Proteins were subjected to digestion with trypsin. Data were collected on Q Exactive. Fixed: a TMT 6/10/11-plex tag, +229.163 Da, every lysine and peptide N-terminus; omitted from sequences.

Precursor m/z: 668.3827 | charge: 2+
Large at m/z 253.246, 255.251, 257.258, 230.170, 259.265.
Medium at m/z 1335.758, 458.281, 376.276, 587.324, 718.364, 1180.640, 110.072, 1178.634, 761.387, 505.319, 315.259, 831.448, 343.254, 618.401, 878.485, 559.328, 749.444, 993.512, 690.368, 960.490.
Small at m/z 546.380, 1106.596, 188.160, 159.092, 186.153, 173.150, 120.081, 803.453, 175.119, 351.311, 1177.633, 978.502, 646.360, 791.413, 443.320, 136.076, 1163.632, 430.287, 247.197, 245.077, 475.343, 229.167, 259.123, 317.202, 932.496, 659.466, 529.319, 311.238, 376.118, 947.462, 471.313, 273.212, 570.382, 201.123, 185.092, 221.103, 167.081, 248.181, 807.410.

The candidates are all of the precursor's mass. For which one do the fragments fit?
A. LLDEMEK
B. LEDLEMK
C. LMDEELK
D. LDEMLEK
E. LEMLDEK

D
Counting the matched b and y ions gives 6 for A, 6 for B, 6 for C, 12 for D and 6 for E.

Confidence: near certain, 99%
Fragment matches:
  230.170 whole tag
  1335.758 precursor
  458.281 b2
  376.276 y1
  587.324 b3
  718.364 b4
  505.319 y2
  315.259 a1
  831.448 b5
  343.254 b1
  618.401 y3
  878.485 y5
  559.328 a3
  749.444 y4
  993.512 y6
  690.368 a4
  960.490 b6
  803.453 a5
  430.287 a2
  932.496 a6
  376.118 int. DEM